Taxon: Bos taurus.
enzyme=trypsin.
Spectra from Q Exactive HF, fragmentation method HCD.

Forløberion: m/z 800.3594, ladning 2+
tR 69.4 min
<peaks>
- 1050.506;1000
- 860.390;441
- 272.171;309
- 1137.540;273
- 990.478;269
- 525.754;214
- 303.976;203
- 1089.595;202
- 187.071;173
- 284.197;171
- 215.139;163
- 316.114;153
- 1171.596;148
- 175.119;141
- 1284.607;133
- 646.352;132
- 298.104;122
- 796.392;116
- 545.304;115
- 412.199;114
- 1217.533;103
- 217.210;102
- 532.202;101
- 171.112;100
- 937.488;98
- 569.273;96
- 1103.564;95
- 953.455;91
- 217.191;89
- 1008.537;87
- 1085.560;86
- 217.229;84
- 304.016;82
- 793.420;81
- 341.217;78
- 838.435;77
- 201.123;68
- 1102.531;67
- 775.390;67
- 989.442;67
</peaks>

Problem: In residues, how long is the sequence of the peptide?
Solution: 13 residues.

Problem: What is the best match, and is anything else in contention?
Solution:
  EGEFSPC[+57.0215]FTELQR | 99%

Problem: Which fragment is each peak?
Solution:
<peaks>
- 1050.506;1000 y8
- 860.390;441 ?
- 272.171;309 ?
- 1137.540;273 y9
- 990.478;269 ?
- 525.754;214 y8++
- 303.976;203 ?
- 1089.595;202 ?
- 187.071;173 b2
- 284.197;171 ?
- 215.139;163 ?
- 316.114;153 b3
- 1171.596;148 ?
- 175.119;141 y1
- 1284.607;133 y10
- 646.352;132 y5
- 298.104;122 b3-H2O
- 796.392;116 ?
- 545.304;115 y4
- 412.199;114 ?
- 1217.533;103 ?
- 217.210;102 ?
- 532.202;101 b5-H2O
- 171.112;100 ?
- 937.488;98 ?
- 569.273;96 y9++
- 1103.564;95 ?
- 953.455;91 y7
- 217.191;89 ?
- 1008.537;87 ?
- 1085.560;86 ?
- 217.229;84 ?
- 304.016;82 ?
- 793.420;81 y6
- 341.217;78 ?
- 838.435;77 ?
- 201.123;68 ?
- 1102.531;67 ?
- 775.390;67 ?
- 989.442;67 ?
</peaks>

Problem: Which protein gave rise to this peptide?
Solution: 2'-5' oligoadenylate synthase (OAS1Y, F1MV66), residues 182 to 194; it is shared, with other genes numbering 3.

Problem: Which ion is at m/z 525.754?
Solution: The ion y8++ accounts for m/z 525.754: the last 8 residues (PCFTELQR), charge 2+.

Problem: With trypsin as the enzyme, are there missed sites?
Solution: There are none.